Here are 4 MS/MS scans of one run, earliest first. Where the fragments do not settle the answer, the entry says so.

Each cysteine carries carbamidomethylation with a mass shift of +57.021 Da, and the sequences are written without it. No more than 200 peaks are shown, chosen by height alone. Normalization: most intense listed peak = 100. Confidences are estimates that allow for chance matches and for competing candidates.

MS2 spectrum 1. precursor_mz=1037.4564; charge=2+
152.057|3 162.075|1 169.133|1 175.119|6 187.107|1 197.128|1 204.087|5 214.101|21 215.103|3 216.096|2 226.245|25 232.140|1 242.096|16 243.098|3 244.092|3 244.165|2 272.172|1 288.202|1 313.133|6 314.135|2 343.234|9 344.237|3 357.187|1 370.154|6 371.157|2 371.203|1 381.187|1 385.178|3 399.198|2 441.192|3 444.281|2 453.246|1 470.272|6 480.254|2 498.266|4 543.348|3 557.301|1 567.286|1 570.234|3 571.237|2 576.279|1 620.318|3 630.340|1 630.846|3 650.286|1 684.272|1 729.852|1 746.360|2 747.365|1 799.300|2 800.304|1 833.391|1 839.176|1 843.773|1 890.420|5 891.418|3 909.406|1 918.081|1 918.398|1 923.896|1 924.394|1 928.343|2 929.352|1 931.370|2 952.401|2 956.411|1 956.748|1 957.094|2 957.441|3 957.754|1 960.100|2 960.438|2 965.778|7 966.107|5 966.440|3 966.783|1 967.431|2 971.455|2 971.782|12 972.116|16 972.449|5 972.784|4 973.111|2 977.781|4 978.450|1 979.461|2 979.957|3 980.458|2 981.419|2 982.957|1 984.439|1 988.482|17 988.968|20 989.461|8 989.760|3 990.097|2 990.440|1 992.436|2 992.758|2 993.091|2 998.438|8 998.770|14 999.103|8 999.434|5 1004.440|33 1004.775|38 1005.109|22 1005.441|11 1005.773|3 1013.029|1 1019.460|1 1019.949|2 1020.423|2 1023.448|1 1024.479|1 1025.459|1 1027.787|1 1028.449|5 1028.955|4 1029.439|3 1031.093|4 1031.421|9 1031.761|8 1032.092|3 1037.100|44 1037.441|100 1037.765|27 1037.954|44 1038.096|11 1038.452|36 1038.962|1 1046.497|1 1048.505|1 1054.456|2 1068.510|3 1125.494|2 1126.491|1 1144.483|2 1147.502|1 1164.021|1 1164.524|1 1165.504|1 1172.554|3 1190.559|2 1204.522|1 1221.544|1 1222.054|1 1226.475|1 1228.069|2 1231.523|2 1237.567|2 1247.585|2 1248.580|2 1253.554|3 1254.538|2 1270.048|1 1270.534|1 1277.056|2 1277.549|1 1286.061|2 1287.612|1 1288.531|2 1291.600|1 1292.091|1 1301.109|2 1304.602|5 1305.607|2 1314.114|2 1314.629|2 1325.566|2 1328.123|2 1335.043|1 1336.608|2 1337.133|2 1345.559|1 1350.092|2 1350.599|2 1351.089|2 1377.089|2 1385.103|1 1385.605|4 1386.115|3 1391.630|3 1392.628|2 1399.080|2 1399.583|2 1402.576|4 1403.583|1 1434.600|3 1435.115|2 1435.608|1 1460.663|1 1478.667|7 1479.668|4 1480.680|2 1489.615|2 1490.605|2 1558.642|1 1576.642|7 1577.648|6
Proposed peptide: LGGGGGVSSGGGSGVGSGS(+79.97)SNMLR
Estimated probability: 75%
Other contenders: LGGGGGVSSGGGSGVGS(+79.97)GSSNMLR (prob. 20%); LGGGGGVSSGGGSGVGSGSS(+79.97)NMLR (prob. 5%)
The peaks do not settle the modification site.
Annotation, taking the likeliest candidate:
y1	175.119
y2	288.202
a6	371.203
b6-H2O	381.187
b6	399.198
a7	470.272
b7-H2O	480.254
b7	498.266
b8-H2O	567.286
y5	620.318
y7-H3PO4	746.360
y7-H3PO4 13C	747.365
y8-H3PO4	833.391
y9-H3PO4	890.420
y9-H3PO4 13C	891.418
y21 2+	923.896
y21 2+ 13C	924.394
y8	931.370
y22 2+	952.401
precursor-H2O 2+	1028.449
precursor-H2O 2+ 13C	1028.955
y11-H3PO4	1046.497
b15-H2O	1068.510
y11	1144.483
y13-H3PO4	1190.559
y12	1231.523
y14-H3PO4	1247.585
y14-H3PO4 13C	1248.580
y13-H2O	1270.534
y13	1288.531
y15-H3PO4	1304.602
y15-H3PO4 13C	1305.607
y14	1345.559
y16-H3PO4	1391.630
y16-H3PO4 13C	1392.628
y15	1402.576
y15 13C	1403.583
y17-H3PO4	1478.667
y17-H3PO4 13C	1479.668
y17-H3PO4 13C2	1480.680
y16	1489.615
y17-H2O	1558.642
y17	1576.642
y17 13C	1577.648

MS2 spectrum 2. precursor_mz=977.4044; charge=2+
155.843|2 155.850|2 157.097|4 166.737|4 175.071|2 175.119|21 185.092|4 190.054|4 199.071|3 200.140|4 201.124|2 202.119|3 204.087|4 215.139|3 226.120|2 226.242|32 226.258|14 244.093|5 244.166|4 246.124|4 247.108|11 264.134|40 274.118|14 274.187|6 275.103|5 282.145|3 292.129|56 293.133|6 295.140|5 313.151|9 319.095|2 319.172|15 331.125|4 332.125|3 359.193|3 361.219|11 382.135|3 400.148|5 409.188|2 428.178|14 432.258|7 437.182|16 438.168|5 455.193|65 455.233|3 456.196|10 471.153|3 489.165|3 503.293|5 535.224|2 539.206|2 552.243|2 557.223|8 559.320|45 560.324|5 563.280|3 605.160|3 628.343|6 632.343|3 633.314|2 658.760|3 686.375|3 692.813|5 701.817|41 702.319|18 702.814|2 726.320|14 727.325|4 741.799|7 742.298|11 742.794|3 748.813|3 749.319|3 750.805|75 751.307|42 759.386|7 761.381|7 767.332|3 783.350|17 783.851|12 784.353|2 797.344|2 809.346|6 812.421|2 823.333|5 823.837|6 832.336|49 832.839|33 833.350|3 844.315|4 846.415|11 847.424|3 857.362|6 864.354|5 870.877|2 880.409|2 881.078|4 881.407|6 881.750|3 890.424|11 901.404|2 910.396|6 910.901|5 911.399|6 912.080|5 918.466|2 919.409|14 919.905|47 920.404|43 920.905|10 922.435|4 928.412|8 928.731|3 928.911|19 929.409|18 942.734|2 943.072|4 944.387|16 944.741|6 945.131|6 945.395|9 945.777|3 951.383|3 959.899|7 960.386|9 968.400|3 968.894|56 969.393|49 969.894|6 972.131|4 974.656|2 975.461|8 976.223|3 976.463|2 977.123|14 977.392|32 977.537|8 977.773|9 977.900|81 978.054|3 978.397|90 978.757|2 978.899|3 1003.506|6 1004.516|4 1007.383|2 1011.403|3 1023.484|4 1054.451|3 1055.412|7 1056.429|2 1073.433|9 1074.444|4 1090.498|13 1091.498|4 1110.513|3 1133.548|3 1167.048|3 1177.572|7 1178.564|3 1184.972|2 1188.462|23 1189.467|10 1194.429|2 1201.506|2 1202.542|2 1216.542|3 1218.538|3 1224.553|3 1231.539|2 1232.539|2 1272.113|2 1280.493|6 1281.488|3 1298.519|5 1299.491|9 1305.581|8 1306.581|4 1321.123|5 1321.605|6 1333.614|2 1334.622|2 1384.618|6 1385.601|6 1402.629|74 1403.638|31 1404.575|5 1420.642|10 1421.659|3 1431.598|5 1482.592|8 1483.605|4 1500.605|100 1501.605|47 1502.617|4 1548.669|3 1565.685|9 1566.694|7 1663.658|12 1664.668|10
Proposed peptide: SSSSSSS(+79.97)SSSLEEEALGSR
Estimated probability: 40%
Other contenders: SSSSSSSS(+79.97)SSLEEEALGSR (prob. 35%); S(+79.97)SSSSSSSSSLEEEALGSR (prob. 15%)
The peaks do not settle the modification site.
From protein: E3 ubiquitin-protein ligase At1g12760 (At1g12760, Q9LN71)
Annotation, taking the likeliest candidate:
b2	175.071
y1	175.119
b3-H2O	244.093
y3	319.172
b4-H2O	331.125
y4	432.258
y5	503.293
y6	632.343
y7	761.381
y8	890.424
precursor-H3PO4 2+	928.412
precursor-H2O 2+	968.400
precursor-NH3 2+	968.894
precursor-NH3 2+ 13C	969.393
precursor-NH3 2+ 13C2	969.894
y9	1003.506
y9 13C	1004.516
y11	1177.572
y13-H3PO4	1333.614
y13-H3PO4 13C	1334.622
y14-H3PO4	1420.642
y13	1431.598

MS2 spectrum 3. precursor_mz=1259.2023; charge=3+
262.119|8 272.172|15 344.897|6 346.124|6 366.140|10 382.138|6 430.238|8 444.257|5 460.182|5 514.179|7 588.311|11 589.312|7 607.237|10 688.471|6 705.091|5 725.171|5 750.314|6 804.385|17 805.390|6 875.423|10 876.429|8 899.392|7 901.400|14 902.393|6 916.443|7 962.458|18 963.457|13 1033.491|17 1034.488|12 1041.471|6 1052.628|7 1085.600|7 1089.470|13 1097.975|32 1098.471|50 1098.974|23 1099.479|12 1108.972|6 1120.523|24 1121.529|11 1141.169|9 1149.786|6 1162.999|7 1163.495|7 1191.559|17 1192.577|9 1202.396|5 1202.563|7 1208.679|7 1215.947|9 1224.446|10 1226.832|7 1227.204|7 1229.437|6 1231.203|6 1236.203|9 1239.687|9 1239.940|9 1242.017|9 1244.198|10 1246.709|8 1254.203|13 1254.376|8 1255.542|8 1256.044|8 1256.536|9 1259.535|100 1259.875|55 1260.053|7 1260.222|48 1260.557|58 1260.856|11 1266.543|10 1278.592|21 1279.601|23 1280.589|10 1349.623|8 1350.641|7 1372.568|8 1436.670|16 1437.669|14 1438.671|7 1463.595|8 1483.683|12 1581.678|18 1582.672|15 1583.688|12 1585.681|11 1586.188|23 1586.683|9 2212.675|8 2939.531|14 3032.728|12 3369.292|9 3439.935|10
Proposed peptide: NFSEEPKS(+79.97)PGIWEPDEGDSSASASASASASESASAPR
Estimated probability: 90%
PTMs: phosphorylation on S8
Elemental formula: C153H232N43O67P
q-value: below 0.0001
Annotation:
b2	262.119
y2	272.172
internal SEE	346.124
y4	430.238
b4-H2O	460.182
internal PDEGD	514.179
y6	588.311
y6 13C	589.312
b5	607.237
y8	804.385
y8 13C	805.390
y9	875.423
y9 13C	876.429
b8-H3PO4	901.400
y10	962.458
y10 13C	963.457
y11	1033.491
y11 13C	1034.488
y24-NH3 2+	1089.470
y24 2+	1097.975
y24 2+ 13C	1098.471
y24 2+ 13C2	1098.974
y24 2+ 13C3	1099.479
y12	1120.523
y12 13C	1121.529
y13	1191.559
y26 2+	1255.542
y26 2+ 13C	1256.044
y26 2+ 13C2	1256.536
b11	1266.543
y14	1278.592
y14 13C	1279.601
y15	1349.623
y16	1436.670
y16 13C	1437.669
y16 13C2	1438.671
y30-H2O 2+	1463.595
b13-H3PO4	1483.683
b13	1581.678
b13 13C	1582.672
b13 13C2	1583.688

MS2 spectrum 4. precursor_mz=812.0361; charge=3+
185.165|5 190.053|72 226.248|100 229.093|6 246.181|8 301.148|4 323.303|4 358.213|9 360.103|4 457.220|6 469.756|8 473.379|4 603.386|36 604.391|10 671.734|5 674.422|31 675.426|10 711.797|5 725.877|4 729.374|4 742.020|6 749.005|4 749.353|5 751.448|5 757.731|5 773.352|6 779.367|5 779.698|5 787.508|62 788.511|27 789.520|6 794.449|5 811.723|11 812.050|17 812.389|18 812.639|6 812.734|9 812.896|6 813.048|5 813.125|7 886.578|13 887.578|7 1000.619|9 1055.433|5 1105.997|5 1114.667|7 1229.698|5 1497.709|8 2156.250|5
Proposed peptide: (+42.01)-M(+15.99)EDDNSNNNNNNNVIAPFIVK
Estimated probability: 90%
PTMs: acetylation on the N-terminus and oxidation on M1
Elemental formula: C100H156N30O39S
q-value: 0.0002
Annotation:
b1	190.053
internal NN	229.093
y2	246.181
internal PFI	358.213
internal EDD	360.103
y5	603.386
y5 13C	604.391
y6	674.422
y6 13C	675.426
y7	787.508
y7 13C	788.511
y7 13C2	789.520
y8	886.578
y8 13C	887.578
y9	1000.619
y10	1114.667

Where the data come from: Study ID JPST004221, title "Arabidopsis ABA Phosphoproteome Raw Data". The sample was obtained from Arabidopsis thaliana. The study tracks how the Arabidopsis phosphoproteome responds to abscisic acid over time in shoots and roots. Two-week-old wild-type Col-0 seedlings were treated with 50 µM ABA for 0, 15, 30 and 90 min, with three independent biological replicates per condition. Digestion of the proteins employed trypsin. Data were collected with HCD fragmentation on Q Exactive.